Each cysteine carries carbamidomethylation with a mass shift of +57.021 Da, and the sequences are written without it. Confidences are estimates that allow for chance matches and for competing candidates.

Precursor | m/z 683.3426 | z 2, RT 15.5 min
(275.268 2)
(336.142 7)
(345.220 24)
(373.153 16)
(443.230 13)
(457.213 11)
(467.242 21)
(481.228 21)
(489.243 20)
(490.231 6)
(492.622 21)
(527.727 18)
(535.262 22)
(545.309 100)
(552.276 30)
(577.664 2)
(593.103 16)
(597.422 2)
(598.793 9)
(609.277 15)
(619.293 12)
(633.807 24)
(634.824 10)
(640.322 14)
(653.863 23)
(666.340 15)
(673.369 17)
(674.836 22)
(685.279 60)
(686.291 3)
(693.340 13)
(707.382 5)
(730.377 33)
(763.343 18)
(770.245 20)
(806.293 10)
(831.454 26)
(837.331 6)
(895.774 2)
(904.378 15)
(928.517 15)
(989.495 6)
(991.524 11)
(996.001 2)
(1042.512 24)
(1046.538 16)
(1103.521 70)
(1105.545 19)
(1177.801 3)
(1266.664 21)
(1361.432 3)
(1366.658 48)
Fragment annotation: {"y(3) +AVR": 345.220, "y(5) +AE": 545.309, "y(6) +Q": 673.369, "y(7) +G": 730.377, "y(10) +GTT": 989.495, "y(11) +G": 1046.538, "y(12)^2+ +G": 552.276, "y(13)^2+ +Y": 633.807, "parent-17^2+": 674.836}
Best match: VYGGGTTGQAEAVR
P(correct): 0.99
Calculated mass: 1364.6684 Da
Explained intensity: 28%
Backbone bonds with an ion: 8 of 13
Protein: Small ribosomal subunit protein uS9 (rpsI, A0A1M6R974)
Protein's organism: Flavobacterium johnsoniae
Measured neutral mass: 1364.671 Da
Termini: one end was not made by the enzyme
Order taken from the database: G5-T7, A10-E11, A12-R14

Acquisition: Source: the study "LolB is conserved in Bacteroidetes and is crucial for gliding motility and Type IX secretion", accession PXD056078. The biological source of the sample is Flavobacterium johnsoniae. The proteins underwent trypsin digestion. Acquisition was done on timsTOF Pro.